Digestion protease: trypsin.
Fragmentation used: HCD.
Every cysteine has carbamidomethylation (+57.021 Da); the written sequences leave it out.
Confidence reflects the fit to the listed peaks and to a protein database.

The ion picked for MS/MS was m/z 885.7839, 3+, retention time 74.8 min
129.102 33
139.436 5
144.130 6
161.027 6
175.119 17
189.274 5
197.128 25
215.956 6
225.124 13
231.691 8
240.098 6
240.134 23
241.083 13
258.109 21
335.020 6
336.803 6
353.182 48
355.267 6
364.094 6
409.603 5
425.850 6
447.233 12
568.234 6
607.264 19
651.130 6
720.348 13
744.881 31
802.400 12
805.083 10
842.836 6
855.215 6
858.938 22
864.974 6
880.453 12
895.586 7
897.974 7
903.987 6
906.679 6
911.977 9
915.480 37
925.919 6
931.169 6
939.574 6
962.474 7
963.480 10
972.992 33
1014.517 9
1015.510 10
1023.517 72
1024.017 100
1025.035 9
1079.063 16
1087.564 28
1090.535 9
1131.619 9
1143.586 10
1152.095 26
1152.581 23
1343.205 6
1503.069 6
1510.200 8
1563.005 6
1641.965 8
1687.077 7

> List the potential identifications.
[Gln->pyro-Glu]-QIQEKTDIIDRLEQELLCASNR (99%)

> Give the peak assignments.
175.12 -> y1, 197.13 -> a2, 225.12 -> b2, 240.10 -> internal QE-H2O, 258.11 -> internal QE, 353.18 -> b3, 447.23 -> y4, 607.26 -> y5, 720.35 -> y6, 744.88 -> y12²⁺, 802.40 -> y13²⁺, 858.94 -> y14²⁺, 911.98 -> b15²⁺, 915.48 -> y15²⁺, 962.47 -> y8, 972.99 -> y16²⁺, 1014.52 -> y17-H2O²⁺, 1023.52 -> y17²⁺, 1024.02 -> y17²⁺ M+1, 1025.04 -> b17²⁺, 1079.06 -> y18-NH3²⁺, 1087.56 -> y18²⁺, 1090.54 -> y9, 1143.59 -> y19-NH3²⁺, 1152.10 -> y19²⁺

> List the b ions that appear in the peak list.
b2, b3, b15 and b17.

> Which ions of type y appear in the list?
y1, y4, y5, y6, y8, y9, y12, y13, y14, y15, y16, y17, y18 and y19.

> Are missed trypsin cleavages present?
2; cleavage was missed after K5 and R11.

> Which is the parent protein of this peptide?
A-kinase anchor protein 9 (AKAP9, Q99996), residues 1937 to 1958.